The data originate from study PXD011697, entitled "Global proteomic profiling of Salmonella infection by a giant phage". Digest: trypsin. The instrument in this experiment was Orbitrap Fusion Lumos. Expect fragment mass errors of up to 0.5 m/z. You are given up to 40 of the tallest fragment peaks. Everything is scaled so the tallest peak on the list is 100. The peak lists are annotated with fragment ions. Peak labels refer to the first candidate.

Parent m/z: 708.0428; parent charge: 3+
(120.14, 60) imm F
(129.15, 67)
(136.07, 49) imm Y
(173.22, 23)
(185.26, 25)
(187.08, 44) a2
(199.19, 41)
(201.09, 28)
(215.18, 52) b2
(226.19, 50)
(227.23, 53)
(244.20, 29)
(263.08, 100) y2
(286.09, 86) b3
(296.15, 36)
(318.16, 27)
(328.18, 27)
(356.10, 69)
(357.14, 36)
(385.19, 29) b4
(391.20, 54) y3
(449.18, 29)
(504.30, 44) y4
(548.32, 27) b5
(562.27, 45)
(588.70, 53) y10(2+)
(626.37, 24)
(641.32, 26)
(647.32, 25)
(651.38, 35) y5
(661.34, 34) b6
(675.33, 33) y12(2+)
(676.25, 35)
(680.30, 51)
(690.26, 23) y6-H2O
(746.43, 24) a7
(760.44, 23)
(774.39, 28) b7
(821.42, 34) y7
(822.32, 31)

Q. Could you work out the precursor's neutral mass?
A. 2121.107 Da, which is the difference m/z − 1.00728 multiplied by 3.

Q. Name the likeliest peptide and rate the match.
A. VDAVYILATPEEIGFIKPM(+15.99)
Posterior probability: 99%
Competing matches: none in contention

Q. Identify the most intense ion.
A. m/z 263.08 is y2: the last 2 residues (PM), charge 1+.

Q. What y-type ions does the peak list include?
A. y2, y3, y4, y5, y7, y10 and y12.

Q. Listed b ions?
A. b2, b3, b4, b5, b6 and b7.